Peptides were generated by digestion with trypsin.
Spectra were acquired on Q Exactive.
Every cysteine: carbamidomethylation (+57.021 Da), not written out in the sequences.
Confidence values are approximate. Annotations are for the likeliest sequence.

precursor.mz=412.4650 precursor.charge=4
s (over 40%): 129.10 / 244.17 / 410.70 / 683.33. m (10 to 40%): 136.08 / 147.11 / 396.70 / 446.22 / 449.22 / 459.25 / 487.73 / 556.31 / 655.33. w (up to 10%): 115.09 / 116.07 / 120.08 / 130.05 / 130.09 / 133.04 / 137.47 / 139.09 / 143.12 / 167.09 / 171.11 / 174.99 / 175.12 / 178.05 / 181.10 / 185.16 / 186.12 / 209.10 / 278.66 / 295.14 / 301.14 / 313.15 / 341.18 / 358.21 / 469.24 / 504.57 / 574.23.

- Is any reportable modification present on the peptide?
  Yes. Modification entry: acetylation on the N-terminus.

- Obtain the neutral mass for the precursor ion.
  The expression (m/z − 1.00728) × 4 evaluates to 1645.831 Da.

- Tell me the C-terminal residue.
  K, that is, lysine.

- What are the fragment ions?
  [(129.10, "y1-H2O"), (130.05, "b1"), (130.09, "y1-NH3"), (136.08, "Imm-Y"), (147.11, "y1"), (209.10, "internal-HA"), (244.17, "y2"), (278.66, "y5²⁺"), (295.14, "internal-PTN-H2O"), (313.15, "internal-PTN"), (341.18, "y3-NH3"), (358.21, "y3"), (410.70, "b6²⁺"), (446.22, "b7²⁺"), (449.22, "b3"), (459.25, "y4"), (487.73, "b8-H2O²⁺"), (556.31, "y5"), (655.33, "a5"), (683.33, "b5")]

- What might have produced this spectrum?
  (ac)-SYRPHHATVPTNPK
Match confidence: confident

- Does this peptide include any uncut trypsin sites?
  None.

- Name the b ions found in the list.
  b1, b3, b5, b6 and b7.